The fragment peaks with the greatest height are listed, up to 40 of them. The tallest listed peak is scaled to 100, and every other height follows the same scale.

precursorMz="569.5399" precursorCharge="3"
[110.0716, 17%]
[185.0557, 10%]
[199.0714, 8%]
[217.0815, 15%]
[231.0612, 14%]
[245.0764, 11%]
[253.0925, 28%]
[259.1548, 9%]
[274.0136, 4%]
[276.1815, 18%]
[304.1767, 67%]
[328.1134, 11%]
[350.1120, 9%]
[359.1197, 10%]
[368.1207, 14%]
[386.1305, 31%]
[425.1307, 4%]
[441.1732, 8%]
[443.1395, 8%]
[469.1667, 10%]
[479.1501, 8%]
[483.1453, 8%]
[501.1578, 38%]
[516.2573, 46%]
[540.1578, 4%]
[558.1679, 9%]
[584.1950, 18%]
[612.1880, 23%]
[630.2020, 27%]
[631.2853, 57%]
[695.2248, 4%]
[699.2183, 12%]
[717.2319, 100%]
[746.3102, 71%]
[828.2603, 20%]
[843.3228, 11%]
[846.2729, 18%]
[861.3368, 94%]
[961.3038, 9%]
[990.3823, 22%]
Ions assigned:
386.1305  y3 +HDD
501.1578  y4 +D
630.2020  y5 +E
717.2319  y6 +S
359.1197  y6²⁺
846.2729  y7 +E
961.3038  y8 +D
304.1767  b2 +RF
516.2573  b4 +PD
631.2853  b5 +D
746.3102  b6 +D
861.3368  b7 +D
990.3823  b8 +E
231.0612  y2-H2O
368.1207  y3-H2O
483.1453  y4-H2O
612.1880  y5-H2O
699.2183  y6-H2O
350.1120  y6-H2O²⁺
828.2603  y7-H2O
843.3228  b7-H2O
276.1815  a2
199.0714  int(ES-H2O)
217.0815  int(ES)
245.0764  int(DE)
253.0925  int(DH)
328.1134  int(PDD)
443.1395  int(PDDD)
469.1667  int(SEDH)
558.1679  int(PDDDD)
110.0716  immonium H
Proposed sequence: RFPDDDDESEDHDD
P(correct): 0.99
Error: +0.2 ppm; Backbone bonds with an ion: 9 of 13; From protein: Osteomodulin (OMD, Q99983); Organism: Homo sapiens; Measured neutral mass: 1705.598 Da; Order not shown by the fragments: R1-F2, P3-D4, H12-D14

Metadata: Material from Homo sapiens was analysed. The fragmentation method was HCD.